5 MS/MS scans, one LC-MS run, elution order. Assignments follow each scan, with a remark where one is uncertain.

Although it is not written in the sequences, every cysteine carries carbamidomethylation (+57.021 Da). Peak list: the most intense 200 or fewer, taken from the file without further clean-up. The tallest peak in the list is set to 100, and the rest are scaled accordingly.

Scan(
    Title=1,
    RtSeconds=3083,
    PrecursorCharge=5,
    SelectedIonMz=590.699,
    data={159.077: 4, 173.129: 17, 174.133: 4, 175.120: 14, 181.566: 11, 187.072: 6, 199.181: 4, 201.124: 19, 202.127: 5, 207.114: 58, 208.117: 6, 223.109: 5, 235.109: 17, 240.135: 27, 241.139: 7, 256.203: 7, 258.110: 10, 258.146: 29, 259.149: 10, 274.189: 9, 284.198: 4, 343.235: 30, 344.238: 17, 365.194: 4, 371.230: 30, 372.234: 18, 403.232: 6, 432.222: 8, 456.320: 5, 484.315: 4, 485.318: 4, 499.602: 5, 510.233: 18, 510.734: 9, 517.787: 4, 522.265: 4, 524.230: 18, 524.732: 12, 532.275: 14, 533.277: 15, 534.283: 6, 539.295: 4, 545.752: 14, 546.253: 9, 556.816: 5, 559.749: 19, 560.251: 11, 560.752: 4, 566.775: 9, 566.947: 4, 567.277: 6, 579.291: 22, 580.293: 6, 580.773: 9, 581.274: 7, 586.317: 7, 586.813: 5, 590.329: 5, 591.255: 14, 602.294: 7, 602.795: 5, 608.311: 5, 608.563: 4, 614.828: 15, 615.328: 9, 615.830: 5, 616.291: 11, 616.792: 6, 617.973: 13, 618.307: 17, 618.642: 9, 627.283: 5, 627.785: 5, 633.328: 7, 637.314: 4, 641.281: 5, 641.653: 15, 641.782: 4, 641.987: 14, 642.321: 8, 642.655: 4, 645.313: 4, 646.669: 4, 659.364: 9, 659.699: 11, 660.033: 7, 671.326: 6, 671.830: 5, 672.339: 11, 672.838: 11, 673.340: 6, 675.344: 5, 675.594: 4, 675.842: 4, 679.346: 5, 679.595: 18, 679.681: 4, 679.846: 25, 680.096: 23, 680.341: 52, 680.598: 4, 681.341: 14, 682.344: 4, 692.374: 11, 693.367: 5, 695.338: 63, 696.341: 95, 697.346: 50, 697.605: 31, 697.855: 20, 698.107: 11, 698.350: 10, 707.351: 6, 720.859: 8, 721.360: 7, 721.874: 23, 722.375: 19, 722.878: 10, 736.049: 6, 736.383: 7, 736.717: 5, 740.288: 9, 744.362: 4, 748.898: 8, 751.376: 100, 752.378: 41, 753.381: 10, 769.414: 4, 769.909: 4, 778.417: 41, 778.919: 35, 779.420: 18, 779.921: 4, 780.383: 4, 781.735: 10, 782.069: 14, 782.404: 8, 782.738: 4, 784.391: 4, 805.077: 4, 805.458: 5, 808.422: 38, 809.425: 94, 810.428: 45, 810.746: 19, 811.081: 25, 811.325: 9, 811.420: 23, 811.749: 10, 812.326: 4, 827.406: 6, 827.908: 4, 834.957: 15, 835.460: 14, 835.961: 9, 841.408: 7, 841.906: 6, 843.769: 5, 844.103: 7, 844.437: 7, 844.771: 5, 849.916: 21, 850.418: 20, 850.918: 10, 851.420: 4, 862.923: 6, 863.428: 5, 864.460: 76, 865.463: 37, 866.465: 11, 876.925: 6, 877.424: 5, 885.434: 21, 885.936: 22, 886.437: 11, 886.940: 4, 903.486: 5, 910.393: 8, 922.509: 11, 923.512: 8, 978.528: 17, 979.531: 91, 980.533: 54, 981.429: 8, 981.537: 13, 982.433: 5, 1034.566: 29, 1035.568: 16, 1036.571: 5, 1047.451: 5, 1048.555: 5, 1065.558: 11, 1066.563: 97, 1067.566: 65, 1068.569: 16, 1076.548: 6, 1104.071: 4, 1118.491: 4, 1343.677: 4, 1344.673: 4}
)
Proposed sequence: YAGEVSHDDK(+42.01)HIIVDGHK(+42.01)IATFQER (moderate, 75%); or something else (very low, 25%)
Peaks accounted for: 175.120 (y1), 207.114 (a2), 208.117 (a2 iso1), 235.109 (b2), 258.110 (int(AGE)), 365.194 (int(GHK(+42.01))), 432.222 (y3), 517.787 (y8 2+), 579.291 (y4), 580.293 (y4 iso1), 586.317 (y9 2+), 586.813 (y9 2+ iso1), 614.828 (y10 2+), 615.328 (y10 2+ iso1), 615.830 (y10 2+ iso2), 641.281 (b11 2+), 641.782 (b11 2+ iso1), 659.364 (y16 3+), 659.699 (y16 3+ iso1), 660.033 (y16 3+ iso2), 672.339 (y11 2+), 672.838 (y11 2+ iso1), 673.340 (y11 2+ iso2), 680.341 (y5), 681.341 (y5 iso1), 682.344 (y5 iso2), 721.874 (y12 2+), 722.375 (y12 2+ iso1), 722.878 (y12 2+ iso2), 736.049 (y18 3+), 736.383 (y18 3+ iso1), 736.717 (y18 3+ iso2), 751.376 (y6), 752.378 (y6 iso1), 753.381 (y6 iso2), 769.414 (y13-H2O 2+), 769.909 (y13-NH3 2+), 778.417 (y13 2+), 778.919 (y13 2+ iso1), 779.420 (y13 2+ iso2), 779.921 (y13 2+ iso3), 781.735 (y19 3+), 782.069 (y19 3+ iso1), 782.404 (y19 3+ iso2), 782.738 (y19 3+ iso3), 810.746 (y20 3+), 811.081 (y20 3+ iso1), 811.420 (y20 3+ iso2), 811.749 (y20 3+ iso3), 834.957 (y14 2+), 835.460 (y14 2+ iso1), 835.961 (y14 2+ iso2), 843.769 (y21 3+), 844.103 (y21 3+ iso1), 844.437 (y21 3+ iso2), 844.771 (y21 3+ iso3), 864.460 (y7), 865.463 (y7 iso1), 866.465 (y7 iso2), 903.486 (y15 2+), 979.531 (y16-H2O 2+), 1034.566 (y8), 1035.568 (y8 iso1), 1036.571 (y8 iso2), 1343.677 (y11), 1344.673 (y11 iso1)

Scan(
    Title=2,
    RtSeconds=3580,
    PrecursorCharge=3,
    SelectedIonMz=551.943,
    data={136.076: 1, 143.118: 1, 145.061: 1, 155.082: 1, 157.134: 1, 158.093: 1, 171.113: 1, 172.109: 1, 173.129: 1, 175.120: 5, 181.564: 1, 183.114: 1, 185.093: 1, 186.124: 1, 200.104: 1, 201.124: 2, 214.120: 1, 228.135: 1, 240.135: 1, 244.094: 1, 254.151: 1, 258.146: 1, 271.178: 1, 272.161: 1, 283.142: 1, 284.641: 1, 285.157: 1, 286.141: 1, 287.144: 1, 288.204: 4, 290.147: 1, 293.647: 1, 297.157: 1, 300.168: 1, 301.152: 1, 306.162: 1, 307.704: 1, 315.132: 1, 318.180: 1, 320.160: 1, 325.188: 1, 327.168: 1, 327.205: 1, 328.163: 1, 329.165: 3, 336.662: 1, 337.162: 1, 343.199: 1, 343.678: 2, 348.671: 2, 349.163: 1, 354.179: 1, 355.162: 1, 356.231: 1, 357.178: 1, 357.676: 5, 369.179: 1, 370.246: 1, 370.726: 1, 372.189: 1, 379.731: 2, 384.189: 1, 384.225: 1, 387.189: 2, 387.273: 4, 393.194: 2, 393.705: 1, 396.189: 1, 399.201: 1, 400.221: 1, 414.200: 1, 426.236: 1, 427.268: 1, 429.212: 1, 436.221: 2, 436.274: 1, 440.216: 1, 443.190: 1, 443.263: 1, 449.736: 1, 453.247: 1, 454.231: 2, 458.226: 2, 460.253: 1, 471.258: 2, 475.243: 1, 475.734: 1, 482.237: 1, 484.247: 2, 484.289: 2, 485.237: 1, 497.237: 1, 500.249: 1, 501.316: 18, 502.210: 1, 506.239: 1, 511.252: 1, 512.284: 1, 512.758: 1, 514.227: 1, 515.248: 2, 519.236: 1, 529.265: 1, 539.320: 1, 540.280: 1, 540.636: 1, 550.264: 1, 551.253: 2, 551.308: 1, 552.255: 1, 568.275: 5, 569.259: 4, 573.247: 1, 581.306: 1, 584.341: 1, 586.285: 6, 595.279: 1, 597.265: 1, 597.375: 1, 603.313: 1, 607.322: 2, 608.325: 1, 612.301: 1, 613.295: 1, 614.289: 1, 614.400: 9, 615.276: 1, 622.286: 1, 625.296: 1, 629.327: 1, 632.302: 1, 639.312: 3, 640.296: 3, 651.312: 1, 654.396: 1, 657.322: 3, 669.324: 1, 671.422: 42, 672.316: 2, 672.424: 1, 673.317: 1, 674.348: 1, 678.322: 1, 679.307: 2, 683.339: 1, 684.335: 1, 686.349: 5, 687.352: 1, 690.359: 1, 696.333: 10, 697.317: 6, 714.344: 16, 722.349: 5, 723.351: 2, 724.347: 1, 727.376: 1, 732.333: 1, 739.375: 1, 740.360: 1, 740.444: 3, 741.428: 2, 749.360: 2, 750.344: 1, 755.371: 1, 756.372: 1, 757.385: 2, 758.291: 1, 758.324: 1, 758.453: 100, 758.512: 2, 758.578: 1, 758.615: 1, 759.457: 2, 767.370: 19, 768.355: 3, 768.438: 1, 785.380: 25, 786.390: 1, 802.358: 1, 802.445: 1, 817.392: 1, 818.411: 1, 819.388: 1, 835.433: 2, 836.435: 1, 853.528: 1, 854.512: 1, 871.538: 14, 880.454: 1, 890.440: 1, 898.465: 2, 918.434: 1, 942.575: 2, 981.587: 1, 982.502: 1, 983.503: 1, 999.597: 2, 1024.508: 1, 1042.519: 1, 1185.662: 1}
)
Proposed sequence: VCQNK(+42.01)FIDFK(+42.01)DR (very low, 30%); or something else (moderate, 70%)
Peaks accounted for: 143.118 (Imm-K(ac)), 158.093 (y1-NH3), 175.120 (y1), 290.147 (y2), 336.662 (b5 2+), 337.162 (b5 2+ iso1), 458.226 (b7-NH3 2+), 460.253 (y3), 502.210 (b4), 515.248 (b8-H2O 2+), 607.322 (y4), 608.325 (y4 iso1), 672.316 (b5), 673.317 (b5 iso1), 722.349 (y5), 723.351 (y5 iso1), 724.347 (y5 iso2), 740.360 (b11 2+), 802.358 (b6-NH3), 818.411 (y6-NH3), 819.388 (b6), 835.433 (y6), 836.435 (y6 iso1), 982.502 (y7), 983.503 (y7 iso1)

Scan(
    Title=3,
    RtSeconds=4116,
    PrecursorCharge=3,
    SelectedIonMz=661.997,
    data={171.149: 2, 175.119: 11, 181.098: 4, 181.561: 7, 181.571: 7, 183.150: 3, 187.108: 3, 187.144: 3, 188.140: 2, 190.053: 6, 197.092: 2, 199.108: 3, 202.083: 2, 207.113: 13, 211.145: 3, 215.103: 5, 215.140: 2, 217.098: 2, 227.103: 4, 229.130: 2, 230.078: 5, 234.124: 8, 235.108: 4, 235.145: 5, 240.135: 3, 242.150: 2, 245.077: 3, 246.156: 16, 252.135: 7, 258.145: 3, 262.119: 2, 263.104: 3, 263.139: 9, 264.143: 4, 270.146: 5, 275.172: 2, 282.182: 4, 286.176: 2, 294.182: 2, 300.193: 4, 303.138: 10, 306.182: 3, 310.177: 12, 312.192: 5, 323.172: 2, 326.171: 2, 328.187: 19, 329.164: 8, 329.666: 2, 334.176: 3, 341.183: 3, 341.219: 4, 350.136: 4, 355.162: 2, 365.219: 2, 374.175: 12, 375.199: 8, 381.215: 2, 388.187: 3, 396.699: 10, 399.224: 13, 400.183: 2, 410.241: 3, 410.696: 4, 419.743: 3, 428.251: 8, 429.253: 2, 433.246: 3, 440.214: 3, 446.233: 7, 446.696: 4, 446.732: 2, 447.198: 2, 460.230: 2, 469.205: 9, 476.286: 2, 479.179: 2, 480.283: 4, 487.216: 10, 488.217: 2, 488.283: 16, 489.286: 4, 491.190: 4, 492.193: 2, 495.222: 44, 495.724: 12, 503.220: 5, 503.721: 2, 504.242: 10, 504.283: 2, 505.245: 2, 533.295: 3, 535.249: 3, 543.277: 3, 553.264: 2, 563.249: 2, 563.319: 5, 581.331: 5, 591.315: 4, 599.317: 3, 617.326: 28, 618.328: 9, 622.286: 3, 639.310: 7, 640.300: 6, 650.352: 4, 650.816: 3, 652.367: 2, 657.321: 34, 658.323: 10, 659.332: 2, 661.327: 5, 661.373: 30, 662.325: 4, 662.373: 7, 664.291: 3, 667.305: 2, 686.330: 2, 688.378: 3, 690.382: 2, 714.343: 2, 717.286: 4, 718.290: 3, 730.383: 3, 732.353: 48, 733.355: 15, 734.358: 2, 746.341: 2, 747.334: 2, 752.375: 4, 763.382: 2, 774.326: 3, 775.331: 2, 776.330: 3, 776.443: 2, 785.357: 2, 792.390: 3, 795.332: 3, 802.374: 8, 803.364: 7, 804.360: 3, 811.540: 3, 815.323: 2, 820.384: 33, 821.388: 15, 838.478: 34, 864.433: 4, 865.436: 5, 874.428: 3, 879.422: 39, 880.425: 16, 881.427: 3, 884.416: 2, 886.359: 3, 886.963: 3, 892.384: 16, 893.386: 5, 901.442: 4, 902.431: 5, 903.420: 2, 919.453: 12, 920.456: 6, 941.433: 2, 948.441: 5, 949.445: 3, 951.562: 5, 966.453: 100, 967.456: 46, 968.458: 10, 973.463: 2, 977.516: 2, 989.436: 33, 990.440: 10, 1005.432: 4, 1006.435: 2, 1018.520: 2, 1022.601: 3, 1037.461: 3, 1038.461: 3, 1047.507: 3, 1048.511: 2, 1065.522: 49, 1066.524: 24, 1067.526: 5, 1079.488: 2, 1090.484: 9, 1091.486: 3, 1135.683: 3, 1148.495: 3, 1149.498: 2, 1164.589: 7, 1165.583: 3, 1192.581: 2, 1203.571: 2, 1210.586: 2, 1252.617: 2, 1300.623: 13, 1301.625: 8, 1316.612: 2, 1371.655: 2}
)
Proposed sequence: NDSK(+42.01)K(+42.01)YVVSFDELEAR (high, 90%)
Peaks accounted for: 175.119 (y1), 187.108 (int(VS)), 202.083 (a2), 229.130 (y2-NH3), 230.078 (b2), 235.108 (b4-H2O 2+), 235.145 (int(YV-CO)), 240.135 (int(SK(+42.01)-H2O)), 245.077 (int(DE)), 246.156 (y2), 258.145 (int(SK(+42.01))), 263.104 (int(FD)), 263.139 (int(YV)), 264.143 (int(YV) iso1), 286.176 (int(VVS)), 306.182 (int(K(+42.01)Y-CO)), 329.164 (b5 2+), 329.666 (b5 2+ iso1), 334.176 (int(K(+42.01)Y)), 341.219 (int(K(+42.01)K(+42.01))), 350.136 (int(SFD)), 375.199 (y3), 410.241 (int(SK(+42.01)K(+42.01)-H2O)), 410.696 (b6 2+), 428.251 (int(SK(+42.01)K(+42.01))), 429.253 (int(SK(+42.01)K(+42.01)) iso1), 433.246 (int(K(+42.01)YV)), 440.214 (y7 2+), 460.230 (b7 2+), 469.205 (b4-H2O), 479.179 (int(SFDE)), 487.216 (b4), 488.217 (b4 iso1), 488.283 (y4), 489.286 (y4 iso1), 504.283 (int(K(+42.01)K(+42.01)Y)), 543.277 (int(DSK(+42.01)K(+42.01))), 591.315 (int(SK(+42.01)K(+42.01)Y)), 599.317 (y5-H2O), 617.326 (y5), 618.328 (y5 iso1), 639.310 (b5-H2O), 640.300 (b5-NH3), 657.321 (b5), 658.323 (b5 iso1), 659.332 (b5 iso2), 714.343 (y6-H2O), 732.353 (y6), 733.355 (y6 iso1), 734.358 (y6 iso2), 792.390 (a6), 802.374 (b6-H2O), 803.364 (b6-NH3), 804.360 (b6-NH3 iso1), 820.384 (b6), 821.388 (b6 iso1), 879.422 (y7), 880.425 (y7 iso1), 881.427 (y7 iso2), 901.442 (b7-H2O), 902.431 (b7-NH3), 919.453 (b7), 920.456 (b7 iso1), 948.441 (y8-H2O), 949.445 (y8-H2O iso1), 966.453 (y8), 967.456 (y8 iso1), 968.458 (y8 iso2), 1018.520 (b8), 1047.507 (y9-H2O), 1048.511 (y9-H2O iso1), 1065.522 (y9), 1066.524 (y9 iso1), 1067.526 (y9 iso2), 1164.589 (y10), 1165.583 (y10 iso1), 1252.617 (b10)

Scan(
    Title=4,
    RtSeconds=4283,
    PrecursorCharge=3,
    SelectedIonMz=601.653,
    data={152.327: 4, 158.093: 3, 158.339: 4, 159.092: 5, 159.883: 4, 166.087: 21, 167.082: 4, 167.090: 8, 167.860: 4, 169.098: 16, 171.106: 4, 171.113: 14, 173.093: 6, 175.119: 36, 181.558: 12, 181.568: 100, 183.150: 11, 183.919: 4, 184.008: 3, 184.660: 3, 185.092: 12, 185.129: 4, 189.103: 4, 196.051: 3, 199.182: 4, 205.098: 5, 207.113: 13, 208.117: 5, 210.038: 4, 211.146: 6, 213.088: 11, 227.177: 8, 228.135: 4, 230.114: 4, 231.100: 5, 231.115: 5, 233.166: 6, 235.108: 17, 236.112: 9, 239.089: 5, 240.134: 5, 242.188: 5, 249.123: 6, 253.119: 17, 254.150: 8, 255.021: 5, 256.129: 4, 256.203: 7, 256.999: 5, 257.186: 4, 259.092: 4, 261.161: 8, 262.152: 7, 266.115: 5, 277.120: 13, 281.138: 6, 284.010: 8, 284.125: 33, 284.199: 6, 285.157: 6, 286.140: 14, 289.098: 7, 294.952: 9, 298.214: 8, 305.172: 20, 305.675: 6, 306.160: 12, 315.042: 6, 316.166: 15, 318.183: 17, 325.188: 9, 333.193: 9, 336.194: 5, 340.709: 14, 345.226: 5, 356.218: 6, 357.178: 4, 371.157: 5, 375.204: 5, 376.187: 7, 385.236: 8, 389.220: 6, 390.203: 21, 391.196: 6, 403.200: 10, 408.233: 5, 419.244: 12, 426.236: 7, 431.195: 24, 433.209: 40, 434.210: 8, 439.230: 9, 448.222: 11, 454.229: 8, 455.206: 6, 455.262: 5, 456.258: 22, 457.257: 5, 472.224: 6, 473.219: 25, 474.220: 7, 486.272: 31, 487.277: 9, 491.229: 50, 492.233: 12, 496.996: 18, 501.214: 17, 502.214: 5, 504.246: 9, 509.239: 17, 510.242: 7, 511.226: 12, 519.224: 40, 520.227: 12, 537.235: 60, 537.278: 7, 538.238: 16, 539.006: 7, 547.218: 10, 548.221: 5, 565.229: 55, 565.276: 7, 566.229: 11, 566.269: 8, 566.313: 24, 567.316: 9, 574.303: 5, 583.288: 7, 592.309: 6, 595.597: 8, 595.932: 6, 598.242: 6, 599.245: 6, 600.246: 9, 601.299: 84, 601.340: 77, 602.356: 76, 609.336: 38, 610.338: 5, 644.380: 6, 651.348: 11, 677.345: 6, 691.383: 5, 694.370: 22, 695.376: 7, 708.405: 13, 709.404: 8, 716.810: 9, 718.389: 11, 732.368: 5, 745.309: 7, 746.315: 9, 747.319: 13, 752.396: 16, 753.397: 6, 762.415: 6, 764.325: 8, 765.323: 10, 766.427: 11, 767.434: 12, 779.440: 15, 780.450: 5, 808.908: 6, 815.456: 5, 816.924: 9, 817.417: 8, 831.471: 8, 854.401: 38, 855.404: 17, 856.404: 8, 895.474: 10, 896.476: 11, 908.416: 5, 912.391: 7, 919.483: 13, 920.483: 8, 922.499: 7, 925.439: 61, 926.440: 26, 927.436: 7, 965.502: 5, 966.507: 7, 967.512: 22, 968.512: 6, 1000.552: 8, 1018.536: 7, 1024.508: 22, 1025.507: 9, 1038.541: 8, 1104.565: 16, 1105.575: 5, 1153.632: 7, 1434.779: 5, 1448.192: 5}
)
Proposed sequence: GIPINNK(+42.01)VACQFIMR (very high, 99%)
Peaks accounted for: 158.093 (y1-NH3), 171.113 (b2), 175.119 (y1), 306.160 (y2), 325.188 (int(PIN)), 389.220 (int(QFI)), 419.244 (y3), 439.230 (int(PINN)), 455.262 (int(NK(+42.01)VA)), 504.246 (y8-NH3 2+), 566.313 (y4), 567.316 (y4 iso1), 592.309 (b6-NH3), 609.336 (b6), 610.338 (b6 iso1), 677.345 (y5-NH3), 694.370 (y5), 695.376 (y5 iso1), 708.405 (int(PINNK(+42.01)V)), 709.404 (int(PINNK(+42.01)V) iso1), 762.415 (b7-NH3), 779.440 (b7), 780.450 (b7 iso1), 816.924 (y13 2+), 854.401 (y6), 855.404 (y6 iso1), 856.404 (y6 iso2), 908.416 (y7-NH3), 925.439 (y7), 926.440 (y7 iso1), 927.436 (y7 iso2), 1024.508 (y8), 1025.507 (y8 iso1)

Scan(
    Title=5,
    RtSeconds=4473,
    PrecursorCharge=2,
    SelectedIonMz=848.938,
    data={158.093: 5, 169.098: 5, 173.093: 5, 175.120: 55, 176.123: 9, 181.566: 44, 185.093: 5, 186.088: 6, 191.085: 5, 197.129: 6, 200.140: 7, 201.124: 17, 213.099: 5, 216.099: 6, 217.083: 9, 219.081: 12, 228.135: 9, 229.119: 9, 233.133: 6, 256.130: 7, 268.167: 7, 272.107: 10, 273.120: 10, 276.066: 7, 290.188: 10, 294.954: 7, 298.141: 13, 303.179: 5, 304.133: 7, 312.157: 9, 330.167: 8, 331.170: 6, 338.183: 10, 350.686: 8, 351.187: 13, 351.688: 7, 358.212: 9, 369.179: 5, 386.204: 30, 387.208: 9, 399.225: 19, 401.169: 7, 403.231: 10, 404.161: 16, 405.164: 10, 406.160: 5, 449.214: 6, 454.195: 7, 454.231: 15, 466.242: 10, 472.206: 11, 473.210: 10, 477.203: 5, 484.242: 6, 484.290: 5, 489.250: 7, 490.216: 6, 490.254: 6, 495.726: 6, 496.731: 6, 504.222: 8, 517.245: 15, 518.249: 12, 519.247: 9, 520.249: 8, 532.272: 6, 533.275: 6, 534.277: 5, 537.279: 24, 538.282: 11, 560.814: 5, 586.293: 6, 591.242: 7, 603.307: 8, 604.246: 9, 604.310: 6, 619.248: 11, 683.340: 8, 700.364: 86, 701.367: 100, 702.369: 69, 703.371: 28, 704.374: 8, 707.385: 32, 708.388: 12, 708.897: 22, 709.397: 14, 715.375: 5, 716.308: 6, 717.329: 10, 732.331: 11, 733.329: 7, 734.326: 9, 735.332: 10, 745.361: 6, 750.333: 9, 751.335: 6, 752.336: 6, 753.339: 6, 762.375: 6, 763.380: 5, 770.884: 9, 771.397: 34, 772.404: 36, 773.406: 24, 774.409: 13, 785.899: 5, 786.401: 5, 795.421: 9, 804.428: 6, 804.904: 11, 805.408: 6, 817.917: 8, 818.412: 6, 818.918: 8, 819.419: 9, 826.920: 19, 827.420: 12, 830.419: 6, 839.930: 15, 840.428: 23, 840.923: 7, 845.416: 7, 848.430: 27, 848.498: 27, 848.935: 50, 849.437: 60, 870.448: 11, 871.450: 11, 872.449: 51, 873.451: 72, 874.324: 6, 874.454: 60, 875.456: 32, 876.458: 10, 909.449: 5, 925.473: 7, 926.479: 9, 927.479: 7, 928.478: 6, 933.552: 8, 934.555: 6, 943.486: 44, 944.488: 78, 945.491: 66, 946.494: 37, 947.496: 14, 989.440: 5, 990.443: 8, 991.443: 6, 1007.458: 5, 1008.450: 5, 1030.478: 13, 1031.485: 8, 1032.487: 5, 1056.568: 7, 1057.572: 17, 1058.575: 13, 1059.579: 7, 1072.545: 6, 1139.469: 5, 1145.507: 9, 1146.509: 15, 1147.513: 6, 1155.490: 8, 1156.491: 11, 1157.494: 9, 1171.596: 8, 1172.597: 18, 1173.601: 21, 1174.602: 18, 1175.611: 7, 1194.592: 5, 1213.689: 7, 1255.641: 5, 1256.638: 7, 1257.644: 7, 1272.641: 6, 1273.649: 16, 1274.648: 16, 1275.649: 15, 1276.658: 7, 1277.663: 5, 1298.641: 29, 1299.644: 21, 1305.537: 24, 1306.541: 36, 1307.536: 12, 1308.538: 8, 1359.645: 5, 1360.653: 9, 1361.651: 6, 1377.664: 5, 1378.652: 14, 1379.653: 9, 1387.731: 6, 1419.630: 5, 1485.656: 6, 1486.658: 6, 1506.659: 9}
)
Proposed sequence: DLK(+42.01)PENILLDYQGH (moderate, 65%); or something else (very low, 35%)
Peaks accounted for: 201.124 (a2), 213.099 (y2), 229.119 (b2), 399.225 (b3), 504.222 (y4), 619.248 (y5), 732.331 (y6), 733.329 (y6 iso1), 771.397 (b13 2+), 839.930 (precursor-H2O 2+), 840.428 (precursor-NH3 2+), 840.923 (precursor-NH3 2+ iso1), 845.416 (y7), 848.935 (precursor 2+), 849.437 (precursor 2+ iso1), 1072.545 (y9), 1298.641 (y11), 1299.644 (y11 iso1)

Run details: The sample under study is from Saccharomyces cerevisiae. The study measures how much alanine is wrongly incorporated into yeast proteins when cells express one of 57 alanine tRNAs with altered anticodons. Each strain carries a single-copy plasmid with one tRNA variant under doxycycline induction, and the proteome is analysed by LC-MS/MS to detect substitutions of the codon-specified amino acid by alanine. Recorded for this sample: material: cells; medium: medium lacking leucine and uracil. Proteins were proteolysed with trypsin. MS/MS on Orbitrap Eclipse, fragmentation by HCD.